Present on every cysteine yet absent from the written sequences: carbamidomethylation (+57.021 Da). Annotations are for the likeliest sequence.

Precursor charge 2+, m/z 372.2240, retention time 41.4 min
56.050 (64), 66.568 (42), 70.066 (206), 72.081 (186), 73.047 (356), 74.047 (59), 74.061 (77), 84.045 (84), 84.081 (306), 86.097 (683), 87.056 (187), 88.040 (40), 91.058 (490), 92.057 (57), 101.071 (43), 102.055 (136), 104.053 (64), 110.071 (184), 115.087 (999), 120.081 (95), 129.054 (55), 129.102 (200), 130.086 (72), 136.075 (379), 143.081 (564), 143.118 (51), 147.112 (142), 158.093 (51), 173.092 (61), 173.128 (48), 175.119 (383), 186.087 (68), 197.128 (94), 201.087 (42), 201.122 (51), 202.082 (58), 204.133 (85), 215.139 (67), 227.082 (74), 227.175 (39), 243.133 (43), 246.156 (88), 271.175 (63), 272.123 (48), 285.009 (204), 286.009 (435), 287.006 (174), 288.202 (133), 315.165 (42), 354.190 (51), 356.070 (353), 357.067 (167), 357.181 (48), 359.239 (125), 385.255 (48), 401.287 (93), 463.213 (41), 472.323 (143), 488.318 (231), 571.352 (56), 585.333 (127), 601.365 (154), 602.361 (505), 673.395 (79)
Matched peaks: 115.087 -> a_2; 86.097 -> Imm-L/I; 143.081 -> b_2; 175.119 -> y_1; 601.365 -> y_5; 472.323 -> y_4; 102.055 -> Imm-E; 359.239 -> y_3; 246.156 -> y_2; 84.045 -> Imm-E-18; 158.093 -> y_1-17; 272.123 -> b_3
Proposed peptide: AAEILAR, probability 85%; AAELLAR, probability 10%
The sequence fits with Ile and with Leu.
PTMs: none
Chemical formula: C32H58N10O10
Calculated mass: 742.4337 Da
Mass error: -0.4 ppm
Bond coverage: 5 of 6
Observed mass: 742.433 Da

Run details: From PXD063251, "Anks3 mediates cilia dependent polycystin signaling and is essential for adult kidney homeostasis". Sample source (organism): Mus musculus. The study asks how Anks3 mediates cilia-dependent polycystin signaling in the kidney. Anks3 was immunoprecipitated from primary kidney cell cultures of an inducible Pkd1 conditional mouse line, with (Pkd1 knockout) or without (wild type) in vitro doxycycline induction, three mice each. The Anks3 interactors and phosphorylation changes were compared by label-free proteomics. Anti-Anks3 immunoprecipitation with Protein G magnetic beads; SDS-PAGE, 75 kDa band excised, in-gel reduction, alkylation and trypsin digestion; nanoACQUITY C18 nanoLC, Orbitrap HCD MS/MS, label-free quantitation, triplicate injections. Sample details: strain: Pkd1 flox/flox; Pax8rtTA; TetOCre; material: primary kidney cell culture; extract: anti-Anks3 immunoprecipitate, 75 kDa gel band. Peptides were produced with trypsin as the protease. Instrument | Q Exactive Plus.